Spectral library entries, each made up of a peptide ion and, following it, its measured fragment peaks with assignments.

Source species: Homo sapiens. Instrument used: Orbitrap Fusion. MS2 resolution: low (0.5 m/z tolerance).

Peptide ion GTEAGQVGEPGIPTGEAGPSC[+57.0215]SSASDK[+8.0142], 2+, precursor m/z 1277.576
186.09 6
240.06 6
257.05 8
270.07 12 y2 or b3-H2O
288.13 5 b3
341.15 7 b4-H2O
357.17 9 y3
359.13 7 b4
368.22 7
369.16 5
386.16 7
416.19 6 b5
426.19 5
428.21 7 y4
440.20 6
454.21 5
456.15 6
471.22 6
509.23 6
515.25 6 y5
525.27 6
526.27 12 b6-H2O
527.19 13 b6-NH3
544.15 8 b6
545.24 5
555.25 5
598.31 7
602.33 10 y6
608.30 7
625.30 16 b7-H2O
626.29 13
627.22 6
643.30 13 b7
644.24 5 b7 isotope
683.34 7 b8-NH3
700.28 8 b8
712.28 5
729.67 6
730.36 6
762.33 8 y7
793.34 7
794.34 12
811.35 20 b9-H2O
812.31 14
829.39 16 b9
830.39 9 b9 isotope
854.44 5
863.58 14 y18 2+
864.48 6
873.46 7
946.38 26 y9
947.38 11 y9 isotope
983.42 5 b11
985.40 7 y10-H2O
1003.39 35 y10
1004.36 18 y10 isotope
1005.38 6
1044.77 6
1074.39 29 y11
1075.43 17 y11 isotope
1076.38 7
1078.46 8 b12-H2O
1079.47 10 b12-NH3
1096.48 24 b12
1097.50 16 b12 isotope
1110.44 6
1203.47 6 y12
1233.67 8
1237.91 6
1238.69 12
1243.62 5
1244.51 9
1253.61 5
1259.48 6
1260.43 20 y13
1261.44 13 y13 isotope
1304.44 8
1305.44 8
1354.67 7
1355.64 7
1356.63 10
1357.62 6
1361.57 8 y14
1362.52 8 y14 isotope
1365.69 6
1440.53 9 y15-H2O
1441.52 10 y15-NH3
1457.72 5
1458.54 100 y15
1459.51 84 y15 isotope
1460.53 31
1571.61 9 y16
1572.62 8 y16 isotope
1708.62 5 y18-NH3
1725.65 41 y18
1726.63 53 y18 isotope
1727.69 20
1911.71 9 y20
1912.72 9 y20 isotope
1913.64 6
Chance of being right: 0.99

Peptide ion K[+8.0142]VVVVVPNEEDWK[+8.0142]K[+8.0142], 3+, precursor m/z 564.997
155.09 17 y1
159.08 18 Imm-W
167.06 10
171.13 30
184.09 9
185.11 14
187.11 7
189.15 33
190.14 8
191.15 8
199.11 51
200.13 9
208.18 9 a2
212.08 28
213.12 6
218.15 10 b2-H2O or b4 2+
231.08 11
236.17 10 b2
244.11 6
253.15 7
273.11 24
274.07 8
285.16 6
291.23 14 y2
298.26 45
299.16 14
301.12 18
302.09 7
306.19 14
307.26 21 a3
317.19 21 b3-H2O or b6 2+
322.18 24
323.18 19
335.27 21 b3
341.14 18
369.26 7
373.20 6
389.28 9
397.26 15
398.24 9
406.36 13 a4
407.19 6
416.35 17 b4-H2O
434.33 46 b4
435.33 16 b4 isotope
453.20 6
462.24 8
470.18 12
477.35 35 y3
488.27 14
505.44 30 a5
506.37 10
514.16 6
515.33 13
516.28 6
522.52 16
523.28 9
531.40 60 y8 2+
532.41 16
533.42 100 b5
534.42 22 b5 isotope
547.56 6
559.37 7
568.21 8
585.26 31
586.21 11
592.34 17 y4
604.49 13 a6
613.40 7
614.42 7
632.45 40 b6
633.40 13 b6 isotope
721.40 15 y5
722.38 6 y5 isotope
743.35 11
744.23 6
771.25 11
772.42 7
785.33 9
832.33 7 y6-H2O
850.44 25 y6
851.46 7 y6 isotope
907.34 13
908.42 7
947.40 12
957.45 14
958.41 8
964.48 38 y7
965.49 18 y7 isotope
975.47 7
1017.39 9
1043.43 6
1044.50 15 y8-NH3
1045.46 7 y8-NH3 isotope
1060.62 9
1061.53 93 y8
1062.47 51 y8 isotope
1063.53 12
1160.59 10 y9
1259.65 6 y10
Chance of being right: 0.99

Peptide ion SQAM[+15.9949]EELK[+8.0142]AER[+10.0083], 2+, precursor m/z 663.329
129.11 66
130.04 20
137.09 25
147.06 33
155.01 20
181.03 25
185.04 62 y1
198.98 13 b2-NH3
215.11 16
216.10 100 b2
217.08 16
219.10 14
226.01 17
234.07 56
240.11 15
242.99 12
244.15 30
258.99 15
284.10 18
287.05 57 b3
297.08 18 y2-NH3
297.89 21
329.14 14
345.20 15
353.68 27
362.12 24
385.08 38 y3
418.34 17
421.50 13
443.27 15
459.07 12
469.13 15
472.94 15
480.21 16
482.68 24
484.55 32
486.16 13
491.31 28
520.31 41 y8 2+
521.21 34
522.36 13
523.81 49
531.84 19
542.90 32
547.21 15
555.77 45 y9 2+
556.54 21
565.22 14
567.32 13
572.38 15
574.28 20
578.46 16
579.37 37
591.37 15
593.34 39
602.24 13
604.86 33
607.79 23
610.69 19
611.84 22
614.25 20
620.31 20
628.15 23
630.47 13
631.46 71
632.46 12
633.47 16
634.40 40 y5
635.53 16 y5 isotope
641.10 12
650.05 16
654.70 63
671.22 21
672.23 17
707.45 13
733.45 17
763.46 35 y6
764.58 17 y6 isotope
778.71 12
807.26 24
835.41 35
836.40 23
874.43 21 y7-H2O
892.48 88 y7
893.46 15 y7 isotope
936.35 13
964.46 31
965.47 35
975.45 30
976.40 23
1039.50 26 y8
1046.53 65
1047.51 54
1062.37 12
1064.49 20
1092.48 28 y9-H2O
1093.50 15
1110.55 20 y9
1111.43 19
1151.53 16
Chance of being right: 0.99

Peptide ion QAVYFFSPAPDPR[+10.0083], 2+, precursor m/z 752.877
129.04 3
130.04 6
136.06 25 Imm-Y
137.04 5
143.10 2
154.09 2
155.06 7
157.12 2
159.06 14
169.06 3
171.04 3
172.10 8 a2
173.10 2
175.09 4
182.05 6 b2-H2O
183.10 4
185.12 11 y1
187.12 3
199.09 2
200.10 12 b2
201.08 4
215.09 2
235.13 4
236.16 3
245.06 2
252.13 2
254.08 2
258.07 3
263.14 2
264.12 6 y2-H2O
270.09 2
271.12 2
281.19 11 b3-H2O
282.19 100 y2
283.12 8
284.07 2
299.19 17 b3
300.08 3
311.12 3
314.16 2
316.10 2
347.10 2
381.18 3
416.12 2
417.11 3
444.21 3 b4-H2O
445.15 8 b4-NH3
446.13 2 b4-NH3 isotope
451.58 2
458.20 2
476.26 2 y4-H2O
482.26 3
510.25 2
564.23 2
580.24 2
591.33 2 b5-H2O
592.32 3 b5-NH3
609.38 2 b5
611.23 3
628.25 3
662.37 9 y6
663.34 3 y6 isotope
666.36 3
723.35 11
724.34 4
738.40 2 b6-H2O
739.19 8
740.19 4
744.01 2
749.34 11 y7
750.34 4 y7 isotope
776.28 3
794.37 5
795.43 2
813.40 2
881.38 4
882.37 2
896.41 13 y8
897.37 6 y8 isotope
902.31 3
903.23 3
956.23 2
968.43 7
969.49 4
973.38 10
974.39 4
975.39 2
983.50 2
1043.51 12 y9
1044.48 6 y9 isotope
1097.50 6
1098.48 3
1137.40 3
1160.35 2
1205.55 5 b11-H2O
1206.50 15 y10 or b11-NH3
1207.49 9
1236.41 3
1305.58 4 y11
1306.56 3 y11 isotope
Chance of being right: 0.99

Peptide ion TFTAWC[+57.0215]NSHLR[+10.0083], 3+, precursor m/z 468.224
129.14 4
130.11 9
132.07 9
133.06 4
136.07 7
137.10 6
143.10 7
145.08 19
147.03 4
155.11 6
156.10 4
158.07 7
159.08 67 Imm-W
160.09 9
165.03 8
167.07 3
169.04 3
170.02 4
171.07 5
173.11 8
175.09 4
176.07 13
177.07 9
185.11 22 y1
186.05 5
187.11 16
203.12 4
204.13 3
212.12 4
218.22 3
221.12 100 a2
222.15 13
225.11 4
230.13 8
231.11 6
235.07 7
249.08 13 b2
250.12 3
251.13 4
258.09 5
266.09 3
270.16 4
274.13 4
275.09 3
280.15 4 y2-H2O
284.14 5
292.17 5
298.19 11 y2
302.10 4
331.18 3
332.25 5
347.13 3
359.23 4
369.21 4
381.36 5
387.38 3
390.31 5
398.77 11 y6 2+
405.26 3
417.27 4 y3-H2O
418.19 3
432.29 3
435.23 10 y3
436.32 3 y3 isotope
451.18 6
459.36 3
474.50 8
483.36 27
484.22 4
491.84 10 y7 2+
499.19 3
518.50 5
522.29 11 y4
523.21 4 y4 isotope
532.15 4
551.32 5
552.27 7
581.28 4
605.34 6
618.31 5
619.29 5
629.32 13
636.29 26 y5
637.30 7 y5 isotope
657.19 3
664.38 4
665.38 5
687.33 3
722.29 6
778.33 6
779.37 7
795.36 5
796.35 53 y6
797.35 16 y6 isotope
798.29 6
964.38 3
982.40 19 y7
983.43 8 y7 isotope
984.38 3
1053.42 4 y8
Chance of being right: 0.99